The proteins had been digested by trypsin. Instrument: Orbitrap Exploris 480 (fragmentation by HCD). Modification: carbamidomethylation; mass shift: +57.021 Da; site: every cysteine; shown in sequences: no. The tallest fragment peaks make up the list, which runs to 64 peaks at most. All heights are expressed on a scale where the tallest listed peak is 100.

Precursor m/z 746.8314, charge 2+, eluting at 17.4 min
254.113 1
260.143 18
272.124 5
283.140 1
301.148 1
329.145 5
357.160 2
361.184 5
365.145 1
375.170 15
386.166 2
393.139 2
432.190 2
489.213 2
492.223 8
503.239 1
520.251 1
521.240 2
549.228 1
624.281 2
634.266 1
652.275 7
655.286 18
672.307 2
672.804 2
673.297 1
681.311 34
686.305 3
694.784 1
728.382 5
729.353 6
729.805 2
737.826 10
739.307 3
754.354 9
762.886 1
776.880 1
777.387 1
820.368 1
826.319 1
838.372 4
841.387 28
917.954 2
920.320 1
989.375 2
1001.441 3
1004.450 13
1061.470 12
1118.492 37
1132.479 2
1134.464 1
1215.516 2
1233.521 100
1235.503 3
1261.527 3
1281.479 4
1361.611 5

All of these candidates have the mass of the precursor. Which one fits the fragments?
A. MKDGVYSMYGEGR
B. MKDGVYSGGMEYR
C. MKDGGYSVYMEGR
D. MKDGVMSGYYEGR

Candidate C, MKDGGYSVYMEGR.

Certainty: 99%
Peak labels: 260.143: b2, 301.148: internal KDG, 357.160: b3-H2O, 361.184: y3, 365.145: internal GGYS, 375.170: b3, 393.139: internal DGGY, 432.190: b4, 489.213: b5, 492.223: y4, 624.281: a6, 634.266: b6-H2O, 652.275: b6, 655.286: y5, 672.307: y12-H2O(2+), 672.804: y12-NH3(2+), 681.311: y12(2+), 737.826: parent-H2O(2+), 739.307: b7, 754.354: y6, 820.368: b8-H2O, 838.372: b8, 841.387: y7, 1001.441: b9, 1004.450: y8, 1061.470: y9, 1118.492: y10, 1132.479: b10, 1215.516: y11-H2O, 1233.521: y11, 1261.527: b11, 1361.611: y12